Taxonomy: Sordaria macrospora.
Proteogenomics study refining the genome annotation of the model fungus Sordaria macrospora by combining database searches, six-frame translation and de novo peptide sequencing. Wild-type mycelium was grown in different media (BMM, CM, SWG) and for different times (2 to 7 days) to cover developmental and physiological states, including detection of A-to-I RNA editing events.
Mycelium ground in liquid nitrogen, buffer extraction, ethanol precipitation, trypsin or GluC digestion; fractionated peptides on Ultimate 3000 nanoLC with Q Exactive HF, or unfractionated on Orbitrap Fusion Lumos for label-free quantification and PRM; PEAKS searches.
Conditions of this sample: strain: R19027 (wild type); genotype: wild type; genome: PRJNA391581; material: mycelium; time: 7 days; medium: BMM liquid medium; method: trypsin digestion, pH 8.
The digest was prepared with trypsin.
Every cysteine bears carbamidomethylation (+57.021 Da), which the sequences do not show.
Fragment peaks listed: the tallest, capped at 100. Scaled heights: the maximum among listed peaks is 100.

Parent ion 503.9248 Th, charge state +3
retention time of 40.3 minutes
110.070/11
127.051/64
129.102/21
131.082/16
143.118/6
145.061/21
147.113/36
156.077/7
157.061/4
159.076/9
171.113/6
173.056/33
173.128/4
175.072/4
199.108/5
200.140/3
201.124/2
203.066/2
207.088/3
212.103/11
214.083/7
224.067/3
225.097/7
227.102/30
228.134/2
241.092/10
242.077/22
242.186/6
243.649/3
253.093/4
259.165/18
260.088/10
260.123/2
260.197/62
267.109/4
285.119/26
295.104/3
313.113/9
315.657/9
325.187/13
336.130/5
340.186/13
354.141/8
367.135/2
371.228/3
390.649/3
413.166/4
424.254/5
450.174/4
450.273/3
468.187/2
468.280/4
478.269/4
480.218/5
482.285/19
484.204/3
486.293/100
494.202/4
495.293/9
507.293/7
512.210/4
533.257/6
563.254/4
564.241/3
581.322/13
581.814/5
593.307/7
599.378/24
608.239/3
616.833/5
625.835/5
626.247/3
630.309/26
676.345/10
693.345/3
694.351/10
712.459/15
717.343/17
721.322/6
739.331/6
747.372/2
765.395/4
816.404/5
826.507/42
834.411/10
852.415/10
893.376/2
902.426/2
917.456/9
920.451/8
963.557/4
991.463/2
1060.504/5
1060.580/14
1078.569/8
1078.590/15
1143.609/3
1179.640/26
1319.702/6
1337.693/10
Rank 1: GDSATN[Deamidated]HNLLPEIK
How sure: 98%
PTMs: deamidation on N6 | Elemental formula: C64H104N18O24 | Monoisotopic mass: 1508.7471 Da | Intensity explained: 61% | Bonds covered: 11 of 13 | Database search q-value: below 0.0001 | Protein match: calcium/calmodulin-dependent protein kinase (SMACR_04619, A0A8S9A796) | Organism: Sordaria macrospora | Order not shown by the fragments: G1-D2, P11-E12
Assignments:
110.070: imm. H
129.102: y1-H2O
131.082: int. SA-CO
145.061: a2
147.113: y1
159.076: int. SA
173.056: b2
175.072: int. DS-CO
199.108: int. PE-CO
200.140: int. NL-CO
203.066: int. DS
225.097: int. N[Deamidated]H-CO
227.102: int. PE
228.134: int. NL
242.077: b3-H2O
242.186: y2-H2O
243.649: y4^2+
253.093: int. N[Deamidated]H
260.088: b3
260.123: int. SAT
260.197: y2
313.113: b4-H2O
336.130: int. TN[Deamidated]H-H2O
340.186: int. LPE
354.141: int. TN[Deamidated]H
367.135: int. N[Deamidated]HN
371.228: y3-H2O
390.649: b8-H2O^2+
468.187: int. TN[Deamidated]HN
468.280: y4-H2O
480.218: int. N[Deamidated]HNL
482.285: y8^2+
486.293: y4
581.322: y10-H2O^2+
581.814: y10-NH3^2+
599.378: y5
616.833: y11-H2O^2+
625.835: y11^2+
712.459: y6
826.507: y7
893.376: b9-H2O
963.557: y8
1060.580: y9-H2O
1078.590: y9
1179.640: y10
1319.702: y12-H2O
1337.693: y12